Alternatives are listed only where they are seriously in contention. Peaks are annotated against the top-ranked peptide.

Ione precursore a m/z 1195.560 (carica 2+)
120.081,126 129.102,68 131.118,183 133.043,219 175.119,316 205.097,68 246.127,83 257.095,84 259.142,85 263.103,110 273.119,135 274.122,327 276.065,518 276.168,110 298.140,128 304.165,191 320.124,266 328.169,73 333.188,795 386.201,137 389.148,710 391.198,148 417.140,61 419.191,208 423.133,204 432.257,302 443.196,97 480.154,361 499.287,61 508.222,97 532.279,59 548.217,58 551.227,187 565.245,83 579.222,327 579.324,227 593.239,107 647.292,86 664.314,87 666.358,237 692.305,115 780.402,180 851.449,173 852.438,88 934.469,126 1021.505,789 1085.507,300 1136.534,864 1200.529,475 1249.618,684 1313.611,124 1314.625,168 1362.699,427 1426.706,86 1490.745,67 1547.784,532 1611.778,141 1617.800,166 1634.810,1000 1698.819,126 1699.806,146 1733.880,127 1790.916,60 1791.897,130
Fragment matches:
  175.119 y1 +R
  276.168 y2 +T
  333.188 y3 +G
  432.257 y4 +V
  579.324 y5 +F
  666.358 y6 +S
  780.402 y7 +N
  851.449 y8 +A
  1085.507 y10 +SM[+15.9949]
  1200.529 y11 +D
  1313.611 y12 +I
  1426.706 y13 +L
  1611.778 y15 +GQ
  1698.819 y16 +S
  274.122 b2 +IC[+57.0215]
  389.148 b3 +D
  593.239 b5 +FG
  692.305 b6 +V
  259.142 y2-NH3
  934.469 y9-CH4SO
  1021.505 y10-CH4SO
  1136.534 y11-CH4SO
  1249.618 y12-CH4SO
  1362.699 y13-CH4SO
  1547.784 y15-CH4SO
  1634.810 y16-CH4SO
  1733.880 y17-CH4SO
  246.127 a2
  565.245 a5
  664.314 a6
  273.119 internal-SGQ
  304.165 internal-FGV
  320.124 internal-DFG
  386.201 internal-SGQL
  391.198 internal-FGVS
  419.191 internal-DFGV
  423.133 internal-C[+57.0215]DF
  480.154 internal-C[+57.0215]DFG
  120.081 imm. F
  133.043 imm. C(cam)
  1314.625 y12 13C
Interpretation: IC[+57.0215]DFGVSGQLIDSM[+15.9949]ANSFVGTR (very strong, 99%)
Mods: carbamidomethylation on C2 and oxidation on M14
Elemental formula: C101H160N28O35S2
Cleavages seen: 17 of 21
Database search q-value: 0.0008
Precursor neutral mass: 2389.105 Da

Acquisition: Species listed for the study: Spodoptera frugiperda and Trichoplusia ni. Sample conditions: strain: Sf21; material: cells; extract: tryptic peptides, high pH reversed-phase prefractionated; method: MaxQuant Andromeda peak list, HCD FTMS. Enzyme: trypsin. Fragment peaks have been charge-reduced to 1+ wherever their charge could be determined.